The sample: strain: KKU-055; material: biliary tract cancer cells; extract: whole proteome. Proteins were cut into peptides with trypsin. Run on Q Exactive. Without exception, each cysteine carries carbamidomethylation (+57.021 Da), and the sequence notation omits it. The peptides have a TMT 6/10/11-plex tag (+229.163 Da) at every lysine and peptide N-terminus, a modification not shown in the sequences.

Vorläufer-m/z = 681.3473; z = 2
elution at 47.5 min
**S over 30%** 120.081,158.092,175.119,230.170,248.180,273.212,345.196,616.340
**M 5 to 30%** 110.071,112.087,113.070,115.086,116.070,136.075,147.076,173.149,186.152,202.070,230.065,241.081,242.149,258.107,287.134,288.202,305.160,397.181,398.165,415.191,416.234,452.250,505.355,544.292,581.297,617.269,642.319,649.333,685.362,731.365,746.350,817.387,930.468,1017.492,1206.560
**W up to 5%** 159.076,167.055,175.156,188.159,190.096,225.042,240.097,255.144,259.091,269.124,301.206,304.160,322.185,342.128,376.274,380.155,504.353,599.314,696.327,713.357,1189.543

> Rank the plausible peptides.
N(+0.98)AQSN(+0.98)ALQER
Estimated probability: 99%

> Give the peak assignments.
- immonium R-NH3, 112.087
- y1-NH3, 158.092
- y1, 175.119
- tag ion, 230.170
- int QE-H2O, 240.097
- int LQ, 242.149
- int QE, 258.107
- y2-NH3, 287.134
- y2, 304.160
- b1, 345.196
- y3-NH3, 415.191
- b2, 416.234
- b3, 544.292
- y5-NH3, 599.314
- y5, 616.340
- y6-H2O, 713.357
- y6, 731.365
- b5, 746.350
- b6, 817.387
- b7, 930.468
- y9, 1017.492